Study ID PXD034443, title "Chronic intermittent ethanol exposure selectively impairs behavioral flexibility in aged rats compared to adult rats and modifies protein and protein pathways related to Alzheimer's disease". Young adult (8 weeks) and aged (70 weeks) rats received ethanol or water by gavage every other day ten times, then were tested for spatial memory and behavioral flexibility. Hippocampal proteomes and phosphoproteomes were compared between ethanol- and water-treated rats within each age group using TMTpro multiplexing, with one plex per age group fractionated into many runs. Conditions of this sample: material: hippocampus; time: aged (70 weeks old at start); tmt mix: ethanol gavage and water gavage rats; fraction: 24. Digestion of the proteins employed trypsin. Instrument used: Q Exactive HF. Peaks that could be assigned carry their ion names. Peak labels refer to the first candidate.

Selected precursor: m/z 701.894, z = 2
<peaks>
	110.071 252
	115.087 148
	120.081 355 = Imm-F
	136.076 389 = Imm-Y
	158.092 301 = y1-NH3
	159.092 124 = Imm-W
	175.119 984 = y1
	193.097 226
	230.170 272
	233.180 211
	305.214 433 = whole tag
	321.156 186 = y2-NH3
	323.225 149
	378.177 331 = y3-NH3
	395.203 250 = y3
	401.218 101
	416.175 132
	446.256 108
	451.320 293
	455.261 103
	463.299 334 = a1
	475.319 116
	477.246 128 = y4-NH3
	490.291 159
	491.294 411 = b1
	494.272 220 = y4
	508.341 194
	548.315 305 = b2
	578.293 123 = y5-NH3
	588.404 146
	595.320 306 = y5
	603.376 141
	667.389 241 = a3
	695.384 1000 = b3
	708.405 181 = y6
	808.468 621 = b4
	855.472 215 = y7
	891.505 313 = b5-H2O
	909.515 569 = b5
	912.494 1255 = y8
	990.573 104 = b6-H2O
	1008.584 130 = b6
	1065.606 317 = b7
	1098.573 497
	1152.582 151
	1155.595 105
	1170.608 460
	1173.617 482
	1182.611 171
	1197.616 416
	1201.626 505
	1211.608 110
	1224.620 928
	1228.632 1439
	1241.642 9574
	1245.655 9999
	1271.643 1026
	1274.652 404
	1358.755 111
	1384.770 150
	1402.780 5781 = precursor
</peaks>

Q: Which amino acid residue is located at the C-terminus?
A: The residue is arginine (R).

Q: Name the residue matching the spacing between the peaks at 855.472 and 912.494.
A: The gap amounts to 57.022; the matching residue is glycine (G) at residue mass 57.021.

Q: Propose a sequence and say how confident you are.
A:
1. (tmtpro)-WGFITVGYR, confident